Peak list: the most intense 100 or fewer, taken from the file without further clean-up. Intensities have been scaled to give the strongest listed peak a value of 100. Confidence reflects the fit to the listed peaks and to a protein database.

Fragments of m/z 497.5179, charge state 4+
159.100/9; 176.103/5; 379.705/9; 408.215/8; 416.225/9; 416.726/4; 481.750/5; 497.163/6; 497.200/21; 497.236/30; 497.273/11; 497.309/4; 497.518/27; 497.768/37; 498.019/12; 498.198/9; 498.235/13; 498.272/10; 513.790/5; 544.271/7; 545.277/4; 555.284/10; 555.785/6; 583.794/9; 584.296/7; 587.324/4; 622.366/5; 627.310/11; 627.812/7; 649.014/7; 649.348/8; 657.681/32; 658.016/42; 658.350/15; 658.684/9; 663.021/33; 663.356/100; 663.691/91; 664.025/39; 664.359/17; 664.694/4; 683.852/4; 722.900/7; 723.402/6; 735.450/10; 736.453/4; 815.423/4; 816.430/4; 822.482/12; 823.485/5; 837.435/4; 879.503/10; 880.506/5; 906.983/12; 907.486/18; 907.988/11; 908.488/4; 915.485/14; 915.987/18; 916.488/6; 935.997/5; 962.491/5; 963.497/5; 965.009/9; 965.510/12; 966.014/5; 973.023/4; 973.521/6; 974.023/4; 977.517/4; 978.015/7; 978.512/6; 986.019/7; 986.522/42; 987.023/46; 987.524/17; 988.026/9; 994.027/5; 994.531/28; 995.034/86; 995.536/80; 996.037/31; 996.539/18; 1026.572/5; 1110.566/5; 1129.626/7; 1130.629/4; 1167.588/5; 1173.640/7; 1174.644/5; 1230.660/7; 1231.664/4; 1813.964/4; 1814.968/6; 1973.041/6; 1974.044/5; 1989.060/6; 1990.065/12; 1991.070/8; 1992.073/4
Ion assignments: z1 at 159.100, c2 at 176.103, z6++ at 379.705, z7++ at 408.215, z8++ at 481.750, prec++++ at 497.518, prec++++ iso1 at 497.768, prec++++ iso2 at 498.019, prec++++ iso3 at 498.272, c10++ at 513.790, z4 at 544.271, z4+H at 545.277, z9++ at 555.284, z9++ iso1 at 555.785, z10++ at 583.794, z10++ iso1 at 584.296, c11++ at 587.324, c6 at 622.366, z11++ at 627.310, z11++ iso1 at 627.812, prec+++ at 663.021, z12++ at 683.852, c14++ at 722.900, c14++ iso1 at 723.402, c7 at 735.450, c7 iso1 at 736.453, z7 at 815.423, z7+H at 816.430, c8 at 822.482, c8 iso1 at 823.485, c16++ at 837.435, c9 at 879.503, c9 iso1 at 880.506, z16++ at 906.983, z16++ iso1 at 907.486, z16++ iso2 at 907.988, z16++ iso3 at 908.488, c17++ at 915.485, c17++ iso1 at 915.987, c17++ iso2 at 916.488, z8 at 962.491, z8+H at 963.497, y8 at 978.512, prec++ at 994.027, c10 at 1026.572, z9+H at 1110.566, z10+H at 1167.588, c11 at 1173.640, c11 iso1 at 1174.644, c12 at 1230.660, c12 iso1 at 1231.664, z16+H at 1813.964, z16+H iso1 at 1814.968
Possible sequences:
#1 TGLPVHISGFFGLTDNRR - 0.99
Modified residues: none; Elemental formula: C89H139N27O25; Monoisotopic mass: 1986.0435 Da; Precursor mass error: -0.5 ppm; Intensity explained: 33%; Neutral mass: 1986.042 Da

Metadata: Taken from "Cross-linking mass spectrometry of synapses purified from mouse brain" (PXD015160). The sample under study is from Mus musculus. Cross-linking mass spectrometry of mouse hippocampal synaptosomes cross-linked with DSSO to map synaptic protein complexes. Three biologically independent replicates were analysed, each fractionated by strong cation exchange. Synaptosomes cross-linked with 1 mM DSSO, urea denaturation, DTT/iodoacetamide, Lys-C and trypsin digestion, C18 desalting, SCX fractionation; C18 reversed-phase LC, Orbitrap Fusion CID-MS2-MS3-ETD-MS2. Sample conditions: material: hippocampal synaptosomes; treatment: DSSO cross-linking. The peptides result from digestion with trypsin. Mass spectrometer LTQ Orbitrap, fragmentation ETD.